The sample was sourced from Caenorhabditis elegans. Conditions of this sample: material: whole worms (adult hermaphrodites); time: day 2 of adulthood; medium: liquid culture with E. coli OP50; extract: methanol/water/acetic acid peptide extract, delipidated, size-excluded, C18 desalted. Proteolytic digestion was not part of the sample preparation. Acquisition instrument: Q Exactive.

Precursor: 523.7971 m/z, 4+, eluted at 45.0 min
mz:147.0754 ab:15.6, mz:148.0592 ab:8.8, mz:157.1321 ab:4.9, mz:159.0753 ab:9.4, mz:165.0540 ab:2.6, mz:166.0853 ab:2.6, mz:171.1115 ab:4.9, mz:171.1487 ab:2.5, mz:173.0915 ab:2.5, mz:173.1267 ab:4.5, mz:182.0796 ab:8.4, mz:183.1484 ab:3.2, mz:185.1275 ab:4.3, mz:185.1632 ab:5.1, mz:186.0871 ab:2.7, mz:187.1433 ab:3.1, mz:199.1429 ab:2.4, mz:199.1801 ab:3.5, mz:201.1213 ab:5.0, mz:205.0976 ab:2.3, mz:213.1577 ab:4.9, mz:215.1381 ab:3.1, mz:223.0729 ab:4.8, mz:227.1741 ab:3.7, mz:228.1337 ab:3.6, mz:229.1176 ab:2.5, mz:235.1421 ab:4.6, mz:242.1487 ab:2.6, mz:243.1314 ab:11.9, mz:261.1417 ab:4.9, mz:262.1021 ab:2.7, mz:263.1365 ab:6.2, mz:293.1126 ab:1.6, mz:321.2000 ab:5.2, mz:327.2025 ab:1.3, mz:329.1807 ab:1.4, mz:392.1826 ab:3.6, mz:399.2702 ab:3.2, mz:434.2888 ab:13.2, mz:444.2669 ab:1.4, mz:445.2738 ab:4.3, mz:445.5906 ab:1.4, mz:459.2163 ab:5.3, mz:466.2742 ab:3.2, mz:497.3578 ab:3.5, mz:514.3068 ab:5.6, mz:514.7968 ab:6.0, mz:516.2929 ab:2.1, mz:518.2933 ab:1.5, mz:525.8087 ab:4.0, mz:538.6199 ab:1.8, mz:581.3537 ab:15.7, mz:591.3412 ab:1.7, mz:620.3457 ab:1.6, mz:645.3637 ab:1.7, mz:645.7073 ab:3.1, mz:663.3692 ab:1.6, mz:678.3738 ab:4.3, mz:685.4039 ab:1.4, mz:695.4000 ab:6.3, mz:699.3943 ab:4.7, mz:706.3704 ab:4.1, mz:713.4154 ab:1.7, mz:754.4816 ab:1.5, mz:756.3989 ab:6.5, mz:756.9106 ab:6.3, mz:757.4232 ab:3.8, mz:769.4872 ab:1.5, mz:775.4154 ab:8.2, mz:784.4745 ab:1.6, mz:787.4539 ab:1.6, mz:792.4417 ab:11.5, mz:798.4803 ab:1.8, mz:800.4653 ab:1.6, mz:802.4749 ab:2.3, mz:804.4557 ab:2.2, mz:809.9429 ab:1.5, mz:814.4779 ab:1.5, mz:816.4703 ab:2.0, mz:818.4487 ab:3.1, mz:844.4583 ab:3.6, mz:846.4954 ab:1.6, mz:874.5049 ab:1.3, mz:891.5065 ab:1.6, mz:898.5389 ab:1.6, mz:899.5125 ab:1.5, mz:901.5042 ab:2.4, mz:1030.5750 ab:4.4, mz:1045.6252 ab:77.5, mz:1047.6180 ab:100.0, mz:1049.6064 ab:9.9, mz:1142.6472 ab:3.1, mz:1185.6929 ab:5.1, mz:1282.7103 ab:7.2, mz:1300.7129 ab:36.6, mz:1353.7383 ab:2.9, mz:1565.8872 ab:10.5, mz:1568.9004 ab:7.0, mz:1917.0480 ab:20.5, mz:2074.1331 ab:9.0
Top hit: SAAVKSLGKKAGSDPNFLRF-[Amidated] (90%)
Molecular formula: C94H154N28O26
Mass error: +0.2 ppm
Matched intensity: 26%
Backbone bonds with an ion: 9 of 19
Protein match: FMRFamide-like neuropeptides 1 (flp-1, P41855)
Position in protein: 79-98
Measured neutral mass: 2091.159 Da
Peak annotations:
b2	159.0753
AAV internal	242.1487
y2	321.2000
b4	329.1807
y3	434.2888
y4	581.3537
y18^3	645.3637
y5-NH3	678.3738
y5	695.4000
b15^2	699.3943
b16^2	756.3989
y6-NH3	775.4154
y6	792.4417
y15-NH3^2	809.9429
y15^2	818.4487
b13	1185.6929
b14-H2O	1282.7103
b14	1300.7129
y18-NH3	1917.0480